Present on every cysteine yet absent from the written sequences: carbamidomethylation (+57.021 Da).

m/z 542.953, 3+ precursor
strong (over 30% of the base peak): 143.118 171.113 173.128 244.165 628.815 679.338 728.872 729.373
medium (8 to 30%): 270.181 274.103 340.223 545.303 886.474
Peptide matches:
  GIVTGDLGVDREGNPK [probable]
Modifications: none
Elemental formula: C68H115N21O25
Share of listed intensity explained: 81%
Neutral mass: 1625.837 Da
Peaks accounted for:
m/z 244.17: y2
m/z 628.82: y12^2
m/z 679.34: y13^2
m/z 728.87: y14^2
m/z 171.11: b2
m/z 270.18: b3
m/z 143.12: a2
m/z 274.10: int TGD
m/z 729.37: y14^2 iso1

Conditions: Sample conditions: material: biological traces on historical clothing; extract: SDS-PAGE single band, trypsin digest. Protease: trypsin. MS instrument: Orbitrap Astral.